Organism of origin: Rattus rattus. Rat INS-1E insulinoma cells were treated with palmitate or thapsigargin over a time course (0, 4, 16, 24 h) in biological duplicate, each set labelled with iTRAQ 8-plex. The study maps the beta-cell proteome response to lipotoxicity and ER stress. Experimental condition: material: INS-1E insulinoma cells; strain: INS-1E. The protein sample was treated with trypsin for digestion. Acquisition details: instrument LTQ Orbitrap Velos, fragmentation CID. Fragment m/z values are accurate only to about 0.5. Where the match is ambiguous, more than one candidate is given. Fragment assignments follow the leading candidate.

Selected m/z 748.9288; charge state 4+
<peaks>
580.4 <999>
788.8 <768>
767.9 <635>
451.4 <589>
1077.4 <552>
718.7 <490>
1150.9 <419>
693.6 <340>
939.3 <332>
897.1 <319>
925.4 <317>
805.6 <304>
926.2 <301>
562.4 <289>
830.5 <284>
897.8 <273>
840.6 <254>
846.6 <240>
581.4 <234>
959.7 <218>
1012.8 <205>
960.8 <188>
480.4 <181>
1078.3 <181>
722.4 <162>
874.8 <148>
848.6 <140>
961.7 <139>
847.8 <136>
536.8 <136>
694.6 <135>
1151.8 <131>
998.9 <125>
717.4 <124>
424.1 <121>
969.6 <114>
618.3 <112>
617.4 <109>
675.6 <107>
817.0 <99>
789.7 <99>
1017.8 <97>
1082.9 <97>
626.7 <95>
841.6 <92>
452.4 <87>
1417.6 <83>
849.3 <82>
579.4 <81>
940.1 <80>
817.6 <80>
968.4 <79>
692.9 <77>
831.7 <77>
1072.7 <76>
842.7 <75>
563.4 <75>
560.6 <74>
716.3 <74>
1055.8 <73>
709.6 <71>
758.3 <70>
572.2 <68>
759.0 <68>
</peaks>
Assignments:
451.4: y(1) +K[+304.2054]
580.4: y(2) +E
693.6: y(3) +L
840.6: y(4) +F
969.6: y(5) +E
709.6: y(9)(2+)
925.4: y(10)(2+) +K[+304.2054]
1017.8: y(12)(2+) +LA
830.5: y(16)(3+)
846.6: b(5)
959.7: b(6) +I
480.4: b(6)(2+)
1072.7: b(7) +L
788.8: b(9)(2+) +AK[+304.2054]
817.0: b(10)(2+) +G
874.8: b(11)(2+) +D
939.3: b(12)(2+) +E
1012.8: b(13)(2+) +F
1077.4: b(14)(2+) +E
1150.9: b(15)(2+) +F
562.4: y(2)-18
452.4: y(1) isotope
563.4: y(2)-18 isotope
581.4: y(2) isotope
694.6: y(3) isotope
841.6: y(4) isotope
847.8: b(5) isotope
Putative peptide: [+304.2054]-AEVELILAK[+304.2054]GDEFEFLEK[+304.2054] (0.99)
PTMs: an iTRAQ 8-plex tag on the N-terminus, an iTRAQ 8-plex tag on K9 and an iTRAQ 8-plex tag on K18
Chemical formula: C117[13C]21H222N29[15N]3O40
Monoisotopic mass: 2991.6937 Da
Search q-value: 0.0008
Stretches of unproven order: A1-E2, V3-L5